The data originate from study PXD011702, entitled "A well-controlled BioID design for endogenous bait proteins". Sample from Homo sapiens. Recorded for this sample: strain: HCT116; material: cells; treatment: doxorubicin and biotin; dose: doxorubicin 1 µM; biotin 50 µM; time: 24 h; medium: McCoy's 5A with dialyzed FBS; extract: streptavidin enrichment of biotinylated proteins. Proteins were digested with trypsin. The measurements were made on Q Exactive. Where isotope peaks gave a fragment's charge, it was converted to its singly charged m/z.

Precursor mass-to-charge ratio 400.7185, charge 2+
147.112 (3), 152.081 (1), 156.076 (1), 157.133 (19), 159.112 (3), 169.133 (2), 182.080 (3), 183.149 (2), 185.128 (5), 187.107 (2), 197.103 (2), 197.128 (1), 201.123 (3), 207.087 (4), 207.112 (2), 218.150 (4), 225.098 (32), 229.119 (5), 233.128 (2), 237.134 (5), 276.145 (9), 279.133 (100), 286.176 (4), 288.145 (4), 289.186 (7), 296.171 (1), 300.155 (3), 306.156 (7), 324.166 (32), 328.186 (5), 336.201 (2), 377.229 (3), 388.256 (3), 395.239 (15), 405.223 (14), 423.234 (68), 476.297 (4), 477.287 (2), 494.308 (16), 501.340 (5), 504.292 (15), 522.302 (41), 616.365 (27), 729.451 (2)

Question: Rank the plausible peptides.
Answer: HSVVVPY [98%]

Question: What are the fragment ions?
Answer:
* 279.13 = y2
* 423.23 = b4
* 522.30 = b5
* 324.17 = b3
* 225.10 = b2
* 494.31 = a5
* 504.29 = b5-H2O
* 395.24 = a4
* 405.22 = b4-H2O
* 306.16 = b3-H2O
* 286.18 = SVV internal
* 207.09 = b2-H2O
* 159.11 = SV-CO internal
* 182.08 = y1
* 187.11 = SV internal
* 169.13 = VP-CO internal
* 197.10 = a2
* 197.13 = VP internal
* 296.17 = a3

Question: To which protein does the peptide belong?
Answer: Cellular tumor antigen p53 (TP53, P04637), residues 214 to 220.

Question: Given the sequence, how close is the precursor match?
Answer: The calculated value is m/z 400.7187, and the resulting error is -0.5 ppm.

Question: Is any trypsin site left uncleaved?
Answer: No.

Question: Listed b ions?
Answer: b2, b3, b4 and b5.